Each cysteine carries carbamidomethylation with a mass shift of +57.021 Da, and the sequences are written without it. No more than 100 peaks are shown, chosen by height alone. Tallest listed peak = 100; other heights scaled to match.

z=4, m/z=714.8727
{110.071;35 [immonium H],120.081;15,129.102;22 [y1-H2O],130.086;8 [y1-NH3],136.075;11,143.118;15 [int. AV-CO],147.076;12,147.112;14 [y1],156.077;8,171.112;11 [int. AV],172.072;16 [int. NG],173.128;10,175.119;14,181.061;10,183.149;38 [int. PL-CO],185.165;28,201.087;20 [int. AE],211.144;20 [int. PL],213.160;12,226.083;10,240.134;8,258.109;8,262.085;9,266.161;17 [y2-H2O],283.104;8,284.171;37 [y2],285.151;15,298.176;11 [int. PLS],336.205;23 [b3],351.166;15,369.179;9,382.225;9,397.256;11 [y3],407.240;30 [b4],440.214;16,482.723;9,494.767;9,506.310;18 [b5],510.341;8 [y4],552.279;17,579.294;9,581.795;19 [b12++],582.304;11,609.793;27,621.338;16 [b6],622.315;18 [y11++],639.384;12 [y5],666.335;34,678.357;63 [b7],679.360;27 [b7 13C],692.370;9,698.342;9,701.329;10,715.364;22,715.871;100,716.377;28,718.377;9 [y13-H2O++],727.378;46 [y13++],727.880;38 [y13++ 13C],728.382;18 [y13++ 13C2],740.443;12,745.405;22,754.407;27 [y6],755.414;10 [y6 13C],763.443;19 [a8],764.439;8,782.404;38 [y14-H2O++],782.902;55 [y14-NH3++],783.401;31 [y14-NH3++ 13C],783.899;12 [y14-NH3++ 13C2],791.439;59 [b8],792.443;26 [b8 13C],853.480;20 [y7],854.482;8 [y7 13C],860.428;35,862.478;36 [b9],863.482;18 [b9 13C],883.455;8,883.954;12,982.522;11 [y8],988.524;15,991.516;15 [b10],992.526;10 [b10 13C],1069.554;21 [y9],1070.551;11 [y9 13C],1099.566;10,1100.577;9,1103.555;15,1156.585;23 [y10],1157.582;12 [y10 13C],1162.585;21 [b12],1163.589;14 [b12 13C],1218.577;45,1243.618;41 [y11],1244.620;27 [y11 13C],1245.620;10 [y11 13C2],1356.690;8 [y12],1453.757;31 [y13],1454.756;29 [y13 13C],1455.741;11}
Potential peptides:
1. VVHAVDGIAENGIQPLSSSEVDELIHK	99%
Modifications: none
Chemical formula: C124H202N34O43
Mass error: -1.7 ppm
Matched intensity: 64%
Bond coverage: 22 of 26
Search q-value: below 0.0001
Source protein: Paralemmin-1 (Palm, Q9Z0P4)
Taxon: Mus musculus
Observed mass: 2855.462 Da
Residues the ladder does not order: V1-H3, N11-G12, I13-Q14

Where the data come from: The sample was sourced from Mus musculus. FASP digestion (TCEP reduction, iodoacetamide alkylation, trypsin/LysC), C18 StageTip desalting; nanoLC on 50 cm C18 column, 150 min gradient, Orbitrap Exploris 480, data-dependent HCD acquisition, label-free quantification. Proteolysis: trypsin. How were the spectra acquired? On Orbitrap Exploris 480, using HCD.